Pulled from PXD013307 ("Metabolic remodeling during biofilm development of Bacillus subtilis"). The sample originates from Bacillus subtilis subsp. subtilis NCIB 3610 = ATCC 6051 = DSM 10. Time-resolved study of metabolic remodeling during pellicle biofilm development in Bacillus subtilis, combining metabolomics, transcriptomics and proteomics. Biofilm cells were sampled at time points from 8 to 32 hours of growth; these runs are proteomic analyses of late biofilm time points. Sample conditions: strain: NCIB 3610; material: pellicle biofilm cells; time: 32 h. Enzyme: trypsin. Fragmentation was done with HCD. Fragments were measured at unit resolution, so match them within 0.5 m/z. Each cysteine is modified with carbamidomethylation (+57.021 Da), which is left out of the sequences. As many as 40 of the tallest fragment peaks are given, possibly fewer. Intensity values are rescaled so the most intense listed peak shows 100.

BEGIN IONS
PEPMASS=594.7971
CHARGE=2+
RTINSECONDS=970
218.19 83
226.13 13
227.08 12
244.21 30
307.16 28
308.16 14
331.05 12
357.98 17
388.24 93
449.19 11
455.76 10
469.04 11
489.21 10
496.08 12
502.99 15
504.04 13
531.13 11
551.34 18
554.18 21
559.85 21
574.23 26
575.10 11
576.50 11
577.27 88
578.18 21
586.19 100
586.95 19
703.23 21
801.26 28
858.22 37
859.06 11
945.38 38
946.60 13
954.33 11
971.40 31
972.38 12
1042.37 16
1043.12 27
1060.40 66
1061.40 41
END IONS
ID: KDNQEADGLAK - 0.99
Chemical formula: C48H81N15O20 | Mass error: +1.2 ppm | Intensity explained: 66% | From protein: Uncharacterized protein YpeP (ypeP, P54164) | Residues: 193-203 | Observed mass: 1187.580 Da | Order not shown by the fragments: A6-D7
Peak identities:
m/z 218.19: y2
m/z 226.13: b2-H2O
m/z 244.21: b2
m/z 331.05: y3
m/z 357.98: b3
m/z 388.24: y4
m/z 469.04: b4-NH3
m/z 531.13: y10(2+)
m/z 574.23: y6
m/z 575.10: y6 M+1
m/z 586.19: p-H2O(2+)
m/z 703.23: y7
m/z 801.26: b7
m/z 858.22: b8
m/z 859.06: b8 M+1
m/z 945.38: y9
m/z 954.33: b9-NH3
m/z 971.40: b9
m/z 972.38: b9 M+1
m/z 1042.37: b10
m/z 1060.40: y10
m/z 1061.40: y10 M+1